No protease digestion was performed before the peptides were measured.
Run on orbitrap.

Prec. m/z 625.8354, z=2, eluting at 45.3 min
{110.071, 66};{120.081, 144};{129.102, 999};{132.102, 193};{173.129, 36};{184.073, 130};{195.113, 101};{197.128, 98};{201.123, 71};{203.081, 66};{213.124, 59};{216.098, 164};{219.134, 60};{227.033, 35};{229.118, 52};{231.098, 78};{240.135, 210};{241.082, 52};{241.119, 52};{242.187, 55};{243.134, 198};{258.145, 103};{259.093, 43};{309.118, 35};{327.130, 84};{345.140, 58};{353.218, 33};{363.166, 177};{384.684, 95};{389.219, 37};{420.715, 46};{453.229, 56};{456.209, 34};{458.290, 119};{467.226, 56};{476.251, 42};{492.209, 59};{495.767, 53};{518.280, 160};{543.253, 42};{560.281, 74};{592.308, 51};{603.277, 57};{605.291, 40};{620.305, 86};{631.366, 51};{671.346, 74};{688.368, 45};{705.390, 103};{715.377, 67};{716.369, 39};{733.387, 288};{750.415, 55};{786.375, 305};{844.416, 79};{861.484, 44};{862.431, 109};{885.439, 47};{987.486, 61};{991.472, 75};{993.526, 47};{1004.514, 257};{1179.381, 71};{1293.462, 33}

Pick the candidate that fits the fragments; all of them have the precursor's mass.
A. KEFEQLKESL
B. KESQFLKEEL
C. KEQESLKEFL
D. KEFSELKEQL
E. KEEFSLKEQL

Option: B; peptide: KESQFLKEEL.

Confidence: 99%
Annotation:
Imm-F	120.081
y1	132.102
b2-H2O	240.135
b2-NH3	241.119
y2-H2O	243.134
b2	258.145
internal ESQ-H2O	327.130
internal ESQ	345.140
internal SQF	363.166
internal QFL	389.219
b4-NH3	456.209
internal SQFL	476.251
internal ESQF	492.209
b8 2+	495.767
y4	518.280
a5	592.308
b5-NH3	603.277
b5	620.305
y5	631.366
a6	705.390
b6-H2O	715.377
b6	733.387
b7	861.484
y8	993.526